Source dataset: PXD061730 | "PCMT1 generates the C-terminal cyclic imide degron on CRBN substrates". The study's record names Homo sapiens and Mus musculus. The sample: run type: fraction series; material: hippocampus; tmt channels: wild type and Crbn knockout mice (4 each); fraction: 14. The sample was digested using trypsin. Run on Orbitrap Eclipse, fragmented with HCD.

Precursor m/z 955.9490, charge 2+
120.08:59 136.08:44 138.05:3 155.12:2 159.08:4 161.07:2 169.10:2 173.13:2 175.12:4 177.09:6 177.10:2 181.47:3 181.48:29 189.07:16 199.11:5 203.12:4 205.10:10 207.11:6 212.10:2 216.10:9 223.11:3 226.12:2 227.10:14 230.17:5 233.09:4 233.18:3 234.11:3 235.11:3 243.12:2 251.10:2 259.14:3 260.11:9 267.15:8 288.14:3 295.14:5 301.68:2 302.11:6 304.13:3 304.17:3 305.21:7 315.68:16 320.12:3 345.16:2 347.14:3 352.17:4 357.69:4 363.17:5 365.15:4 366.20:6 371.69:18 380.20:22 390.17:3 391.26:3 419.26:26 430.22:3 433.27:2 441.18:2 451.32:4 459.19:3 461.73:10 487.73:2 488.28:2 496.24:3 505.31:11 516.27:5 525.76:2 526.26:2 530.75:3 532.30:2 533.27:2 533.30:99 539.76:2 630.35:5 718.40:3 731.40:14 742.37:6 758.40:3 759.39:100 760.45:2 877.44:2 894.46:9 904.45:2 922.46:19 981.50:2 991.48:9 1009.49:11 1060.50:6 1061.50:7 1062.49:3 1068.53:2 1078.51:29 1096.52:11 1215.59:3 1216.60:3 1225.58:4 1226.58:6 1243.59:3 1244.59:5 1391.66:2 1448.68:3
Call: (tmtpro)-NNPEYSSFFGVMGAS (very strong)
Modified residues: a TMTpro tag on the N-terminus
Elemental formula: C79[13C]7H124N18[15N]2O27S
Calculated mass: 1909.8841 Da
Intensity explained: 74%
Cleavages seen: 11 of 14
Stretches of unproven order: F9-V11, A14-S15
Identified fragments: 177.09 is y2, 234.11 is y3, 365.15 is y4, 419.26 is b1, 533.30 is b2, 630.35 is b3, 759.39 is b4, 922.46 is b5, 1009.49 is b6, 1096.52 is b7, 1243.59 is b8, 159.08 is y2-H2O, 216.10 is y3-H2O, 347.14 is y4-H2O, 516.27 is b2-NH3, 742.37 is b4-NH3, 904.45 is b5-H2O, 991.48 is b6-H2O, 1078.51 is b7-H2O, 1225.58 is b8-H2O, 391.26 is a1, 505.31 is a2, 731.40 is a4, 894.46 is a5, 981.50 is a6, 1068.53 is a7, 1215.59 is a8, 161.07 is int. MG-CO, 177.10 is int. FG-CO, 189.07 is int. MG, 199.11 is int. PE-CO, 205.10 is int. FG, 207.11 is int. SF-CO, 212.10 is int. NP, 223.11 is int. YS-CO, 227.10 is int. PE, 233.09 is int. YS-H2O, 235.11 is int. SF, 251.10 is int. YS, 260.11 is int. MGA, 267.15 is int. FF-CO, 288.14 is int. GVM, 295.14 is int. FF, 304.17 is int. FGV, 345.16 is int. GVMG, 352.17 is int. FFG, 390.17 is int. PEY, 120.08 is immonium F, 136.08 is immonium Y, 305.21 is tag ion, 1216.60 is a8 M+1, 1226.58 is b8-H2O M+1, 1244.59 is b8 M+1